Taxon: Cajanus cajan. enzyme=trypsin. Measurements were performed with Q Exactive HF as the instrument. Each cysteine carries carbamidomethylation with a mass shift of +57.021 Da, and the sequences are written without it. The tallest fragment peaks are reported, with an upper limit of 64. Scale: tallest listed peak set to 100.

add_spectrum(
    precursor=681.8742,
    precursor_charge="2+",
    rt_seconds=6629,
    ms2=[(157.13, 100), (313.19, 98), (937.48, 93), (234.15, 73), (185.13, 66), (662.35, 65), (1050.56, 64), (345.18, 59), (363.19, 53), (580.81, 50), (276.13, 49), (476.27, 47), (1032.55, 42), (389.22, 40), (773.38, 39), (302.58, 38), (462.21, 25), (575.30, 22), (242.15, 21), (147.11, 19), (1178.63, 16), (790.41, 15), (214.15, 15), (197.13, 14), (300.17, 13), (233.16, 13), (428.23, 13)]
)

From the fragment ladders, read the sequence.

Given a precursor m/z of 681.8742 and a charge of 2+, the neutral mass equals 1361.734 Da.

Beginning at water plus a proton (19.018), read the y ions from the C-terminus:
y1 147.11: +128.09 = K
y2 234.15: +87.04 = S
y3 363.19: +129.04 = E
y4 476.27: +113.08 = L/I
y5 662.35: +186.08 = W
y6 790.41: +128.06 = Q
y7 937.48: +147.07 = F
y8 1050.56: +113.08 = L/I
y9 1178.63: +128.07 = Q
MH+ minus the last y ion: 184.11 = possibly A + L/I (order not shown)

The b ladder begins at 1.007 (a proton) and is read from the N-terminus:
b2 185.13: +184.12 = possibly A + L/I (order not shown)
b3 313.19: +128.06 = Q

The steps fix [184.12]QLFQWLESK, where a mass stands for residues that they leave open. Mass does not tell L from I, so L stands for either.

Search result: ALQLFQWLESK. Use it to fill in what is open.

184.12: AL, 184.121 by calculation
The peptide's calculated mass is 1361.734 Da.

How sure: confident
Fragment annotation: 147.11 [y1] | 157.13 [a2] | 185.13 [b2] | 214.15 [int(LQ-CO)] | 234.15 [y2] | 242.15 [int(LQ)] | 276.13 [int(FQ)] | 300.17 [int(WL)] | 313.19 [b3] | 345.18 [y3-H2O] | 363.19 [y3] | 389.22 [int(QLF)] | 428.23 [int(QWL)] | 462.21 [int(FQW)] | 476.27 [y4] | 575.30 [int(LFQW)] | 580.81 [y9-H2O^2] | 662.35 [y5] | 773.38 [y6-NH3] | 790.41 [y6] | 937.48 [y7] | 1032.55 [y8-H2O] | 1050.56 [y8] | 1178.63 [y9]